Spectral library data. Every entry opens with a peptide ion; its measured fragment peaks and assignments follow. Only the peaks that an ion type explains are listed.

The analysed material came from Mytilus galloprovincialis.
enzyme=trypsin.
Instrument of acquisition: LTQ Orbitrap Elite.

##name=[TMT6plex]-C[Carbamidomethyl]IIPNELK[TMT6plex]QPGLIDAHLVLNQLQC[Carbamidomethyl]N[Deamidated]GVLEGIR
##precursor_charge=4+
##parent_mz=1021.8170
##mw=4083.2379
Ion m/z	height	Ion
110.071	613	immonium H
175.119	77	y1
181.108	41	AH-CO internal
209.103	37	AH internal
230.170	175	intact tag
251.150	44	HL internal
322.187	36	AHL internal
345.224	120	y3
362.206	39	a1
390.201	130	b1
474.267	38	y4
475.290	46	a2
496.276	96	PGLID internal
503.284	242	b2
587.350	38	y5
616.369	527	b3
743.440	999	y7
827.461	44	b5
840.458	53	y8-H2O
841.444	37	y8-NH3
858.469	250	y8
939.546	118	PNELK[TMT6plex]Q internal
956.506	89	b6
1018.496	300	y9
1061.110	51	b15^2
1129.529	92	y10-NH3
1129.635	39	b16^2
1146.556	281	y10
1259.639	227	y11
1370.675	88	y12-NH3
1387.698	188	y12
1426.848	140	b8
1484.705	52	y13-NH3
1501.739	415	y13
1554.912	373	b9
1597.799	56	y14-NH3
1614.825	191	y14
1708.978	104	b11
1713.879	94	y15
1714.892	160	y15 M+1
1794.067	75	a12
1822.058	193	b12
1935.143	80	b13
2050.172	679	b14
2121.212	728	b15
Probability correct: 0.99